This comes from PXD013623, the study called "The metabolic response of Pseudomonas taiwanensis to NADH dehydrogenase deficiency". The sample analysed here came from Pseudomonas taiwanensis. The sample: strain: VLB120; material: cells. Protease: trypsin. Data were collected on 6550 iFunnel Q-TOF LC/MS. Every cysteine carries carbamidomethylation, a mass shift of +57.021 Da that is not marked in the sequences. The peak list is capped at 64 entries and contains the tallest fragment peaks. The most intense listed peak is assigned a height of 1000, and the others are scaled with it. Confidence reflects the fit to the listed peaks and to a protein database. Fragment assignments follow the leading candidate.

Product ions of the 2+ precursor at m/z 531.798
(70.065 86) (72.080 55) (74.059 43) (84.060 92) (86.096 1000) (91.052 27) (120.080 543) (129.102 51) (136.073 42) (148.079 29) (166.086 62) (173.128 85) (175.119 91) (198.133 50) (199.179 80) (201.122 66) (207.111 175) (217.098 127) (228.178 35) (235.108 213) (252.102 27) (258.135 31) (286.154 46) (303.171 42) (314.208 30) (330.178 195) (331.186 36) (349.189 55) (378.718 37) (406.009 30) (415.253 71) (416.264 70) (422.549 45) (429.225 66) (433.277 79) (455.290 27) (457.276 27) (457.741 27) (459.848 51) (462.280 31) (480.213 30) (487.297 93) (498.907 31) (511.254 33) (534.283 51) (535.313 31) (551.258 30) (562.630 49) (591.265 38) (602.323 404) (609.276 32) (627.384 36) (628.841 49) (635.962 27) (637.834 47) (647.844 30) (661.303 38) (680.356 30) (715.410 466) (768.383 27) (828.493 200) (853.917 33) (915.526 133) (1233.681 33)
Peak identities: 175.12 (y(1)) | 416.26 (y(3)) | 487.30 (y(4)) | 602.32 (y(5)) | 715.41 (y(6)) | 828.49 (y(7)) | 915.53 (y(8)) | 235.11 (b(2)) | 286.15 (y(2)-17) | 217.10 (b(2)-18) | 330.18 (b(3)-18) | 207.11 (a(2)) | 173.13 (SI-28 internal) | 201.12 (SI internal) | 314.21 (SII internal) | 86.10 (immonium L/I) | 120.08 (immonium F)
Candidate: FSIIDALQR
Confidence in the match: secure, 99%
Modified residues: none | Monoisotopic mass: 1061.5869 Da | Intensity explained: 66% | Bonds covered: 7 of 8 | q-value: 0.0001 | Measured neutral mass: 1061.581 Da